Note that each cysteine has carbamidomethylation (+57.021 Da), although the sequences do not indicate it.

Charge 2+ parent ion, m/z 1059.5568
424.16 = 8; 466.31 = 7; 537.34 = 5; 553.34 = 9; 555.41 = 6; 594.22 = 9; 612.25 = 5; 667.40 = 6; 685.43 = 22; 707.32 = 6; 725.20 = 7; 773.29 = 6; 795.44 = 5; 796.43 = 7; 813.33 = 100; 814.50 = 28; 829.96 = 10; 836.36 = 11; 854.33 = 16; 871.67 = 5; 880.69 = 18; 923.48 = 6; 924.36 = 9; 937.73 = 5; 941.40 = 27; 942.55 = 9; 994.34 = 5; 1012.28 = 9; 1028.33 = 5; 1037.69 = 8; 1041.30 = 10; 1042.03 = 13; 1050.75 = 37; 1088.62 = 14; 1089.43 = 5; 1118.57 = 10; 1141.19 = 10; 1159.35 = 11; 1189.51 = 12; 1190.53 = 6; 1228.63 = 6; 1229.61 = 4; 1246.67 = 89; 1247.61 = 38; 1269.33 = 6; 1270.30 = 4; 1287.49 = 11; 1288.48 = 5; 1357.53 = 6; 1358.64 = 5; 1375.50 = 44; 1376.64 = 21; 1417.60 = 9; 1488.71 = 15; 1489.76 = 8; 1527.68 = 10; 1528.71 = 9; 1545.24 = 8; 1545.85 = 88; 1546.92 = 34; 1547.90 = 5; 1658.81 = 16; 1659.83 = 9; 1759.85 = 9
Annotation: 466.31 = y3 +YRK; 553.34 = y4 +S; 813.33 = y6 +PY; 941.40 = y7 +Q; 1088.62 = y8 +F; 1189.51 = y9 +T; 1246.67 = y10 +G; 1375.50 = y11 +E; 1488.71 = y12 +L; 1545.85 = y13 +G; 773.29 = y13++; 1658.81 = y14 +I; 829.96 = y14++; 1759.85 = y15 +T; 880.69 = y15++; 795.44 = y6-H2O; 796.43 = y6-NH3; 923.48 = y7-H2O; 924.36 = y7-NH3; 1228.63 = y10-H2O; 1357.53 = y11-H2O; 1527.68 = y13-H2O; 555.41 = b6-H2O; 612.25 = b7-H2O; 725.20 = b8-H2O; 854.33 = b9-H2O; 1287.49 = b13-H2O; 1050.75 = precursor-H2O++; 814.50 = y6 isotope; 942.55 = y7 isotope; 1089.43 = y8 isotope; 1190.53 = y9 isotope; 1247.61 = y10 isotope; 1376.64 = y11 isotope; 1489.76 = y12 isotope; 1528.71 = y13-H2O isotope; 1546.92 = y13 isotope; 1659.83 = y14 isotope
Call: SGTLTIGLEGTFQPYSYRK 99%
Theoretical neutral mass: 2117.0793 Da; Mass error: +9.3 ppm; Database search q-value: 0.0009; Protein: Cystine ABC transporter, substrate binding protein (lp_3209, F9UTB5)

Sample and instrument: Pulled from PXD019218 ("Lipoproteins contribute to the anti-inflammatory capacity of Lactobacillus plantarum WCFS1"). The sample was taken from Lactiplantibacillus plantarum WCFS1. The digestion used trypsin. Mass spectrometer: LTQ Orbitrap. Fragmentation method: CID. Fragments were measured at unit resolution, so match them within 0.5 m/z.